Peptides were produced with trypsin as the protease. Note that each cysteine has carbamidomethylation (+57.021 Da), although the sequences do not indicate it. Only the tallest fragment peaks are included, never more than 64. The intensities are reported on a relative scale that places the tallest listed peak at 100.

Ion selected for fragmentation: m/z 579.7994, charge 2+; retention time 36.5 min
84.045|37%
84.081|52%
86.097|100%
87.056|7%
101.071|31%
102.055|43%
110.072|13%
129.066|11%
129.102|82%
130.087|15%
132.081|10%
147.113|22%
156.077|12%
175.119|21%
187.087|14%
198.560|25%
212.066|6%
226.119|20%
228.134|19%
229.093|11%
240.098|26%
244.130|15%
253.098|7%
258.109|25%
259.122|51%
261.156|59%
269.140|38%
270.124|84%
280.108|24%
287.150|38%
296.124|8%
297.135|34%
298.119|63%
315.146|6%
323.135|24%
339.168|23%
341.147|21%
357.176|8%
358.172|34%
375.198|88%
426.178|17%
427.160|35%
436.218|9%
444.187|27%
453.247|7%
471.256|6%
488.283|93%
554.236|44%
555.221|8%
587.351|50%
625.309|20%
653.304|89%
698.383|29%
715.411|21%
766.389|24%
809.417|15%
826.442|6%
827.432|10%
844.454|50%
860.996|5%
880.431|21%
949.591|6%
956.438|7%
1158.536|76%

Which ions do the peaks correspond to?
  84.05 imm E-H2O
  84.08 imm K-NH3
  86.10 imm L/I
  87.06 imm N
  101.07 a1
  102.06 imm E
  129.10 y1-H2O
  130.09 y1-NH3
  147.11 y1
  228.13 internal QV
  229.09 internal NN
  240.10 internal EQ-H2O
  244.13 y2-NH3
  258.11 internal EQ
  261.16 y2
  287.15 a2
  297.14 b2-H2O
  298.12 b2-NH3
  315.15 b2
  339.17 internal EQV-H2O
  357.18 internal EQV
  358.17 y3-NH3
  375.20 y3
  426.18 b3-H2O
  427.16 b3-NH3
  444.19 b3
  471.26 y4-NH3
  488.28 y4
  554.24 b4-H2O
  555.22 b4-NH3
  587.35 y5
  653.30 b5-H2O
  698.38 y6-NH3
  715.41 y6
  766.39 b6-H2O
  826.44 y7-H2O
  827.43 y7-NH3
  844.45 y7
  880.43 b7-H2O

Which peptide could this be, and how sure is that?
QWEQVINNK (high, 99%)

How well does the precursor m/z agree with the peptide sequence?
The calculated m/z is 579.7987, so the error is +1.1 ppm.